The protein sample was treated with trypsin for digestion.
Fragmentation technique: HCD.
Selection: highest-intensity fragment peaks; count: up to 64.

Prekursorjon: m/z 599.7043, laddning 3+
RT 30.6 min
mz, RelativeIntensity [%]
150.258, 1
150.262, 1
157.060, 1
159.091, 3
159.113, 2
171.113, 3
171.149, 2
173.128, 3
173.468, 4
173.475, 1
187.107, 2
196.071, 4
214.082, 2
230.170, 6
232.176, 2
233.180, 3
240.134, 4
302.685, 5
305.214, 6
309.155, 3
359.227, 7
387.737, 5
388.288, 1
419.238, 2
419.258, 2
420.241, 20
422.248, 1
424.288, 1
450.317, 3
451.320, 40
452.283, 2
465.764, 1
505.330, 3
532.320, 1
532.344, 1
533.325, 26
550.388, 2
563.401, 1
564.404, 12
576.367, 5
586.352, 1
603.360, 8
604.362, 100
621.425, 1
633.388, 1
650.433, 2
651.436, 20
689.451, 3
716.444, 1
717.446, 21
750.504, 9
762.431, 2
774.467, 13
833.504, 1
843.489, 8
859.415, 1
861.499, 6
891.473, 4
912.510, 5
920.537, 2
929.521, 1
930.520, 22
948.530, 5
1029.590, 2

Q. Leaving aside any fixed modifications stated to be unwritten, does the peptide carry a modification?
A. The answer is yes: an iTRAQ 8-plex tag on the N-terminus and an iTRAQ 8-plex tag on K12.

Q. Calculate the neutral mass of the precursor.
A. The neutral mass is 1796.091 Da, from (m/z − 1.00728) × 3.

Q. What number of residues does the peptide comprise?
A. It contains 12 residues.

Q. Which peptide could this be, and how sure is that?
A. (itraq8)-DIALGSSVVSIK(itraq8) [confident]

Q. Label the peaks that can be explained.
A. internal SV-CO (159.113), internal LG (171.113), internal SV (187.107), tag ion (305.214), b1 (420.241), y1 (451.320), a2 (505.330), y8-NH3++ (532.320), b2 (533.325), y2 (564.404), a3 (576.367), b3-H2O (586.352), b3 (604.362), y3 (651.436), a4 (689.451), b4 (717.446), y4 (750.504), b5 (774.467), a6 (833.504), b6-H2O (843.489), b6 (861.499), a7 (920.537), b7-H2O (930.520), b7 (948.530), b8-H2O (1029.590)